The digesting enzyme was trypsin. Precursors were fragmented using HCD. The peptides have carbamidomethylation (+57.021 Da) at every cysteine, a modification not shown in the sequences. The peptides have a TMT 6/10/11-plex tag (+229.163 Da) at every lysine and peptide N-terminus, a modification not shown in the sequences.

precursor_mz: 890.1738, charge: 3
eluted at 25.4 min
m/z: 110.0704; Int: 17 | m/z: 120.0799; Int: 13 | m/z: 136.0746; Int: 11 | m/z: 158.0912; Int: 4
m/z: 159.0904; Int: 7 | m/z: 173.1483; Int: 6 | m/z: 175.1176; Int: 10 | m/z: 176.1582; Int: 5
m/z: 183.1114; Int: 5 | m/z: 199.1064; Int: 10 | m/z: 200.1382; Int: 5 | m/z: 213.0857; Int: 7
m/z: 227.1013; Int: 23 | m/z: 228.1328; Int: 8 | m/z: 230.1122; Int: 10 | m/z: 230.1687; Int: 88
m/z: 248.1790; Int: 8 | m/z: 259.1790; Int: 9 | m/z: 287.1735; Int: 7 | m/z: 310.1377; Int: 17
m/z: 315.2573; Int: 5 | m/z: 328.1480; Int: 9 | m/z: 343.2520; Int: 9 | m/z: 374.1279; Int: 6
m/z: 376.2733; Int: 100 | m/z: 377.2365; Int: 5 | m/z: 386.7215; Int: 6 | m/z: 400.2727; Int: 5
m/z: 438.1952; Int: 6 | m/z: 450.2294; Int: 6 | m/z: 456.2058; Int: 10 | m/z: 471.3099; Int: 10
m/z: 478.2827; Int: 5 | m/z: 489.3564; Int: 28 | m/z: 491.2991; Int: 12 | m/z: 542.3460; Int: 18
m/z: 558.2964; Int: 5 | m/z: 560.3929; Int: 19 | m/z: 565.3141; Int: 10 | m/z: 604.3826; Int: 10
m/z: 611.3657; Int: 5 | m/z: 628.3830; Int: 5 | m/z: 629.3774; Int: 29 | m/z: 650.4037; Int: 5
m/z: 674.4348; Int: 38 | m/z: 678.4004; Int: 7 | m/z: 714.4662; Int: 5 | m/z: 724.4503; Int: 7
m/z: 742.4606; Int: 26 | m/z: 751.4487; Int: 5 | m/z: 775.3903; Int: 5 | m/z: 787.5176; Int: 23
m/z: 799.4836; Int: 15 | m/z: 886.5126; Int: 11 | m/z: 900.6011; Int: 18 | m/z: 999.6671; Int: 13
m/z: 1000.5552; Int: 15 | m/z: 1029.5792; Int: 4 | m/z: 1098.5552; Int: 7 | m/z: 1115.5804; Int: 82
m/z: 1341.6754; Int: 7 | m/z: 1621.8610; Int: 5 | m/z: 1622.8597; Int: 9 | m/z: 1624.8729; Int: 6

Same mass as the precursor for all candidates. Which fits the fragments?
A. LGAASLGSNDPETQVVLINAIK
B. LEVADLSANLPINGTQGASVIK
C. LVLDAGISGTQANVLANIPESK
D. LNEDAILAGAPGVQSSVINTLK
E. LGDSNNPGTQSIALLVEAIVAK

A: LGAASLGSNDPETQVVLINAIK.

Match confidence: near certain
Peak assignments: 376.2733 = y1, 489.3564 = y2, 560.3929 = y3, 674.4348 = y4, 787.5176 = y5, 900.6011 = y6, 999.6671 = y7, 343.2520 = b1, 400.2727 = b2, 471.3099 = b3, 542.3460 = b4, 629.3774 = b5, 742.4606 = b6, 799.4836 = b7, 886.5126 = b8, 1000.5552 = b9, 1115.5804 = b10, 1341.6754 = b12, 611.3657 = b5-H2O, 724.4503 = b6-H2O, 1098.5552 = b10-NH3, 315.2573 = a1, 714.4662 = a6, 199.1064 = int. PE-CO, 200.1382 = int. QV-CO, 213.0857 = int. DP, 227.1013 = int. PE, 228.1328 = int. QV, 230.1122 = int. TQ, 310.1377 = int. PET-H2O, 328.1480 = int. PET, 374.1279 = int. GSND, 456.2058 = int. PETQ, 230.1687 = whole tag